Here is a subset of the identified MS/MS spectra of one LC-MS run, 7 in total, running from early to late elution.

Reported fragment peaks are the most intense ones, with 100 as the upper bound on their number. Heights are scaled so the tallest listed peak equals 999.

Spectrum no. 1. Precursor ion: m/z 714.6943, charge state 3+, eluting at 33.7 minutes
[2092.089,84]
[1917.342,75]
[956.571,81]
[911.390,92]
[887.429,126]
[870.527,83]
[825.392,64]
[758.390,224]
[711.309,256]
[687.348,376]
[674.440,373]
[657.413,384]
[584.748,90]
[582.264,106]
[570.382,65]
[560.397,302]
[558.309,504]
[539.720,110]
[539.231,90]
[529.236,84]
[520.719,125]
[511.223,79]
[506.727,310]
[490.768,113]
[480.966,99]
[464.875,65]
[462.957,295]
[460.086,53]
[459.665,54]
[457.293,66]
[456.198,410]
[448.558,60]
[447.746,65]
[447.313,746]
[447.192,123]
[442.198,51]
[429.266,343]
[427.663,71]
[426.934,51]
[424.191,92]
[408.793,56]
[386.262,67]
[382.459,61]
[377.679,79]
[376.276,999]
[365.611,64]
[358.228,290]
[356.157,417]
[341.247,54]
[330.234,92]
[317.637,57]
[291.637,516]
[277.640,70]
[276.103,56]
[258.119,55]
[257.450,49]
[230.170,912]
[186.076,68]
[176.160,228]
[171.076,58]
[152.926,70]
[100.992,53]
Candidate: [+229.1629]-QAEEAEEQSNVNLAK[+229.1629], carrying an aluminium ion in place of three protons (+23.958 Da) at an undetermined site, probable, 90%
Ions assigned: [(230.170, "intact tag"), (330.234, "a1"), (358.228, "b1"), (376.276, "y1"), (429.266, "b2"), (447.313, "y2"), (560.397, "y3"), (582.264, "b3"), (657.413, "y4-NH3"), (674.440, "y4"), (711.309, "b4"), (870.527, "y6-NH3"), (911.390, "b6"), (956.571, "y7-H2O")]

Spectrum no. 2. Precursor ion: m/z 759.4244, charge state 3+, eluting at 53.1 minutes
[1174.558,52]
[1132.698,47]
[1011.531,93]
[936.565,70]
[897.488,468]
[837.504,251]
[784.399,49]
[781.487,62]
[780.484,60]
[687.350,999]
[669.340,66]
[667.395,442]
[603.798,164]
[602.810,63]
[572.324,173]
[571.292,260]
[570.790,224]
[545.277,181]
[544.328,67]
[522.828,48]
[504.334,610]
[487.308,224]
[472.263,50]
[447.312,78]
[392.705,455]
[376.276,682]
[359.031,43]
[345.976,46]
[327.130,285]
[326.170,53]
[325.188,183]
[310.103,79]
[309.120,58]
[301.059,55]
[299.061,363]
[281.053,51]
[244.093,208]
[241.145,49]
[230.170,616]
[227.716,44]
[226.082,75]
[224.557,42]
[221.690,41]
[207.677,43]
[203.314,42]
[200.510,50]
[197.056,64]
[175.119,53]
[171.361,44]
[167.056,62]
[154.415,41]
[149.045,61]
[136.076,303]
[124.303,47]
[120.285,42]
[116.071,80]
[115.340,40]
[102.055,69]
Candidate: [+229.1629]-NK[+100.0160]DPLNETVVGLYQK[+229.1629], probable, 90%
Cleavages seen: 12 of 14 | Residues the ladder does not order: N1-K2, T8-V9
Ions assigned: [(102.055, "E immonium"), (136.076, "Y immonium"), (226.082, "int NE-H2O"), (230.170, "intact tag"), (244.093, "int NE"), (325.188, "int PLN"), (326.170, "int DPL"), (376.276, "y1"), (392.705, "b4++"), (487.308, "y2-NH3"), (504.334, "y2"), (544.328, "a2"), (570.790, "b7++"), (571.292, "b7++ isotope"), (572.324, "b2"), (667.395, "y3"), (669.340, "b3-H2O"), (687.350, "b3"), (780.484, "y4"), (784.399, "b4"), (837.504, "y5"), (897.488, "b5"), (936.565, "y6"), (1011.531, "b6")]

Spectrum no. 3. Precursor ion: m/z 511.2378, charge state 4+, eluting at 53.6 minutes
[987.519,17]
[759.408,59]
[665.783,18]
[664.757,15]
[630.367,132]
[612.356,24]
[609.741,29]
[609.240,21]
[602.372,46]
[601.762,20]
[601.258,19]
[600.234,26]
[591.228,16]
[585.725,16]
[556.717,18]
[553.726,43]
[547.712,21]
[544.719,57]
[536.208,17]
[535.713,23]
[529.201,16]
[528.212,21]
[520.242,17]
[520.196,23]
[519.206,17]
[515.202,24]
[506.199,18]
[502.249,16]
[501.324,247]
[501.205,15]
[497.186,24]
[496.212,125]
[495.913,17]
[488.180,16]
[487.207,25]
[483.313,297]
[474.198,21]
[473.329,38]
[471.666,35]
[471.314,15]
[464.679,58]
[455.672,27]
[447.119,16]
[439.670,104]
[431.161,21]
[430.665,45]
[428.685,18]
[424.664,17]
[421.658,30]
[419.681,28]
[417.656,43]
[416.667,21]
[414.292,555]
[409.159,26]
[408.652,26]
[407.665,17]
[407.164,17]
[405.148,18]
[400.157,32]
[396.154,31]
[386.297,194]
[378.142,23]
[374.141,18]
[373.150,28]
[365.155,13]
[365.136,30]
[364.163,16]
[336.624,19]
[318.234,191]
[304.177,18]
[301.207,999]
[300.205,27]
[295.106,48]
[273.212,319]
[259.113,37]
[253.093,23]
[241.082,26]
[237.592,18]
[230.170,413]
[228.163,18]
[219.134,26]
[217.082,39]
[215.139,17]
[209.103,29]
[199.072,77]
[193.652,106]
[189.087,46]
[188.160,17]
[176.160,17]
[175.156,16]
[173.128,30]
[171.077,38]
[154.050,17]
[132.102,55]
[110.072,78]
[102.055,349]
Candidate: [+229.1629]-AISEELDHALNDM[+15.9949]TSI plus a calcium ion in place of two protons (+37.947 Da), site not determined, probable, 85%
Species: Mus musculus
Ions assigned: [(102.055, "E immonium"), (110.072, "H immonium"), (132.102, "y1"), (171.077, "int TS-H2O"), (189.087, "int TS"), (199.072, "int SE-H2O"), (209.103, "int HA"), (217.082, "int SE"), (219.134, "y2"), (230.170, "intact tag"), (253.093, "int DH"), (273.212, "a1"), (301.207, "b1"), (386.297, "a2"), (414.292, "b2"), (473.329, "a3"), (483.313, "b3-H2O"), (487.207, "int EELD"), (496.212, "y9-CH4SO++"), (501.324, "b3"), (519.206, "y9-H2O++"), (528.212, "y9++"), (553.726, "y10-CH4SO++"), (585.725, "y10++"), (602.372, "a4"), (612.356, "b4-H2O"), (630.367, "b4"), (759.408, "b5"), (987.519, "b7")]

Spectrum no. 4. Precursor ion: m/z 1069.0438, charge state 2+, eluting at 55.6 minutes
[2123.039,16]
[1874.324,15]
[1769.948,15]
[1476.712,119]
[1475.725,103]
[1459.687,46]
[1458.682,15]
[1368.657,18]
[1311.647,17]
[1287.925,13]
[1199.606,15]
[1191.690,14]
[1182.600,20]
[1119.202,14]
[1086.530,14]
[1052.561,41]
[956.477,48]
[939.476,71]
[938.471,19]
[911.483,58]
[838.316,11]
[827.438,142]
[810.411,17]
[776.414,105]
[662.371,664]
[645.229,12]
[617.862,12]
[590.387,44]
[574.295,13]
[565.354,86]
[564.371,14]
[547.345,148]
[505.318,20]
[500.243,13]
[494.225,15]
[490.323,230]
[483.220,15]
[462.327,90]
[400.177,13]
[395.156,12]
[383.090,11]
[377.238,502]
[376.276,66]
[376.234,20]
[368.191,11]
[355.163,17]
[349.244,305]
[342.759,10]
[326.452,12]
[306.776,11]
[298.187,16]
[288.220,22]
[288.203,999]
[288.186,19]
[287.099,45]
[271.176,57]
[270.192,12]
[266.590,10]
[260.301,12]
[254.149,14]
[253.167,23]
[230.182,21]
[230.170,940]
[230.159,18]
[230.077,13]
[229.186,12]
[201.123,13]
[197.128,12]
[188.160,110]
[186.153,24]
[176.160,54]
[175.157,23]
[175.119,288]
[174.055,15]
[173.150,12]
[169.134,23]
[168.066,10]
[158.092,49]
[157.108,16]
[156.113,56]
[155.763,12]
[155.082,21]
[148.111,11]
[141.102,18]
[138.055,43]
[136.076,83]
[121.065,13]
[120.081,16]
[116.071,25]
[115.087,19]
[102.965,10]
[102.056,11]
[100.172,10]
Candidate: [+229.1629]-FLGN[+0.9840]NYLEEGPVGNDIR, confident, 99%
Cleavages seen: 12 of 16 | Species: Mus musculus | Residues the ladder does not order: G10-V12, G13-D15
Ions assigned: [(102.056, "E immonium"), (120.081, "F immonium"), (136.076, "Y immonium"), (155.082, "int GP"), (157.108, "y1-H2O"), (158.092, "y1-NH3"), (169.134, "int PV-CO"), (175.119, "y1"), (197.128, "int PV"), (230.077, "int N[+0.9840]N"), (230.170, "intact tag"), (254.149, "int GPV"), (270.192, "y2-H2O"), (271.176, "y2-NH3"), (287.099, "int GN[+0.9840]N"), (288.203, "y2"), (349.244, "a1"), (368.191, "int PVGN"), (377.238, "b1"), (462.327, "a2"), (483.220, "int PVGND"), (490.323, "b2"), (500.243, "y4-NH3"), (547.345, "b3"), (574.295, "y5"), (662.371, "b4"), (776.414, "b5"), (810.411, "y8-NH3"), (827.438, "y8"), (911.483, "a6"), (938.471, "y9-H2O"), (939.476, "b6"), (956.477, "y9"), (1052.561, "b7"), (1458.682, "y13-NH3"), (1475.725, "y13")]

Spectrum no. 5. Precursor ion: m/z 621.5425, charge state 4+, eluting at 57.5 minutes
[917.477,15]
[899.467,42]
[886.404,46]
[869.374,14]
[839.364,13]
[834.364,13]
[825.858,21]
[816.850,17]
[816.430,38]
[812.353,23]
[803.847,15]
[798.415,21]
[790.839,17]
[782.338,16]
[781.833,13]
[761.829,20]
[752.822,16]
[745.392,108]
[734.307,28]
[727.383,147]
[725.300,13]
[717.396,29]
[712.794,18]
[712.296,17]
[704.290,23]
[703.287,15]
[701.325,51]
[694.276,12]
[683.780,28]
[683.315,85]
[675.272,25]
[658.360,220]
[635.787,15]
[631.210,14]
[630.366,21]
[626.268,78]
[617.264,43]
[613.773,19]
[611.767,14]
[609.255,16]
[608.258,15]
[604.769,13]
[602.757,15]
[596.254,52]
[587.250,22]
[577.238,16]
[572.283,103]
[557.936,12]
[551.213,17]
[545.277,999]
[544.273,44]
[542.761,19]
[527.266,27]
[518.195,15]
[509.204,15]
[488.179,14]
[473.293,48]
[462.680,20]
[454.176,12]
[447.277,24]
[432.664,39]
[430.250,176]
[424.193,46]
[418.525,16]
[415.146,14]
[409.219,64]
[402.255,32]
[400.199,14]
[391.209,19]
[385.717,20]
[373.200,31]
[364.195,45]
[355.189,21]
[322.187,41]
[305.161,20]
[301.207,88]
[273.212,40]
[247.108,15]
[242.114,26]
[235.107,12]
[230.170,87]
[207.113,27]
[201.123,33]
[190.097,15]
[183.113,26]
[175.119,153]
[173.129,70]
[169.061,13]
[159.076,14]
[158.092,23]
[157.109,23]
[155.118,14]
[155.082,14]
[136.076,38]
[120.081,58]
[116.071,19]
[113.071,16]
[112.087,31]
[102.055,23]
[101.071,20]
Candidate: [+229.1629]-AEDLSATVTDVVEGQEYSFR + a calcium ion in place of two protons (+37.947 Da) (site open), probable, 90%
Species: Mus musculus
Ions assigned: [(101.071, "Q immonium"), (102.055, "E immonium"), (112.087, "R-NH3 immonium"), (120.081, "F immonium"), (136.076, "Y immonium"), (157.109, "y1-H2O"), (158.092, "y1-NH3"), (159.076, "int SA"), (173.129, "int LS-CO"), (175.119, "y1"), (183.113, "int LS-H2O"), (201.123, "int LS"), (207.113, "int SF-CO"), (230.170, "intact tag"), (235.107, "int SF"), (273.212, "a1"), (301.207, "b1"), (305.161, "y2-NH3"), (322.187, "y2"), (391.209, "y3-H2O"), (402.255, "a2"), (409.219, "y3"), (430.250, "b2"), (527.266, "b3-H2O"), (545.277, "b3"), (572.283, "y4"), (630.366, "a4"), (658.360, "b4"), (675.272, "y11-NH3++"), (683.315, "y5-H2O"), (683.780, "y11++"), (701.325, "y5"), (717.396, "a5"), (725.300, "y12-H2O++"), (727.383, "b5-H2O"), (734.307, "y12++"), (745.392, "b5"), (798.415, "b6-H2O"), (812.353, "y6-NH3"), (816.430, "b6"), (825.858, "y14-NH3++"), (834.364, "y14++"), (869.374, "y7-NH3"), (886.404, "y7"), (899.467, "b7-H2O"), (917.477, "b7")]

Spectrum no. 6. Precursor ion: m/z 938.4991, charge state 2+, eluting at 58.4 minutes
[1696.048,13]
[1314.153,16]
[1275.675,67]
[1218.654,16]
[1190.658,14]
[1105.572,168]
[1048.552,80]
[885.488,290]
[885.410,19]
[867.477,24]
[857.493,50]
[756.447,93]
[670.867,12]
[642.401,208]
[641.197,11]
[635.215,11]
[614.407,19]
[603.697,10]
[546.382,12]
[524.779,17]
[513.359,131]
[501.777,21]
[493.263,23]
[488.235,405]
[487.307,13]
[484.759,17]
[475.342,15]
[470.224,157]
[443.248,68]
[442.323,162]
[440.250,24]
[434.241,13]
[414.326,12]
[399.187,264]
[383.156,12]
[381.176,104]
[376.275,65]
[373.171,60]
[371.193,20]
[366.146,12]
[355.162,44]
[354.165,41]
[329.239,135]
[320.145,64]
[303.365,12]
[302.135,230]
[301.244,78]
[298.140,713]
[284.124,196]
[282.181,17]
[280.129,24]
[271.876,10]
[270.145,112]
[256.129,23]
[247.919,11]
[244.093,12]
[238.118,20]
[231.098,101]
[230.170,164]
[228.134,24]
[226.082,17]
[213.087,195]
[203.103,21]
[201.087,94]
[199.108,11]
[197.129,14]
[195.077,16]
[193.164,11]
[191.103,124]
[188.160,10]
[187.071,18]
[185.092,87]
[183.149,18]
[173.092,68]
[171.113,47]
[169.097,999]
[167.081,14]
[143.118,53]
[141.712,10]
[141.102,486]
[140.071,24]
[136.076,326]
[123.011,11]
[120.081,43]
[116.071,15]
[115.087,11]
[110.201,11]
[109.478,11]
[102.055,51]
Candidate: [+229.1629]-VLAENEYGIGLPAETA, confident, 99%
Cleavages seen: 13 of 15 | Species: Mus musculus | Cleavage: one end was not made by the enzyme | Residues the ladder does not order: P12-A13, T15-A16
Ions assigned: [(102.055, "E immonium"), (136.076, "Y immonium"), (173.092, "y2-H2O"), (191.103, "y2"), (228.134, "int GIG"), (230.170, "intact tag"), (280.129, "int PAE-H2O"), (282.181, "int LPA"), (298.140, "int PAE"), (301.244, "a1"), (302.135, "y3-H2O"), (320.145, "y3"), (329.239, "b1"), (373.171, "y4-H2O"), (399.187, "int PAET"), (414.326, "a2"), (442.323, "b2"), (470.224, "y5-H2O"), (488.235, "y5"), (513.359, "b3"), (614.407, "a4"), (642.401, "b4"), (756.447, "b5"), (857.493, "a6"), (867.477, "b6-H2O"), (885.488, "b6"), (1048.552, "b7"), (1105.572, "b8"), (1190.658, "a9"), (1218.654, "b9"), (1275.675, "b10")]

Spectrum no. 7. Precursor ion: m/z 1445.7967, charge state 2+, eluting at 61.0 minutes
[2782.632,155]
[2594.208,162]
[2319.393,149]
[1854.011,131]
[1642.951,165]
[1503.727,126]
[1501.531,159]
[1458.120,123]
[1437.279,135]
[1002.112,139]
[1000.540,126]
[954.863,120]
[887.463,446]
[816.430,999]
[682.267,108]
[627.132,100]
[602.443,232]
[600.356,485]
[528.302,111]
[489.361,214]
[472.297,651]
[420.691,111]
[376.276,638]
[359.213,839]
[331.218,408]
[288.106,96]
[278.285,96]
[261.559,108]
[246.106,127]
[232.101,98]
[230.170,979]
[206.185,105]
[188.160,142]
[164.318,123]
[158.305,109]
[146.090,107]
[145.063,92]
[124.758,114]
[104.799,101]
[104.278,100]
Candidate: [+229.1629]-ELQTN[+0.9840]ALVC[+57.0215]VENSTDLASILIK[+229.1629], probable, 85%
Cleavages seen: 8 of 21 | Species: Mus musculus | Residues the ladder does not order: T4-N5, L7-I19
Ions assigned: [(230.170, "intact tag"), (331.218, "a1"), (359.213, "b1"), (376.276, "y1"), (472.297, "b2"), (489.361, "y2"), (600.356, "b3"), (602.443, "y3"), (816.430, "b5"), (887.463, "b6"), (1437.279, "precursor-NH3++")]

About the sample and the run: Sample from Mus musculus. Enzyme used for proteolysis: trypsin. Run on Q Exactive, fragmented with HCD.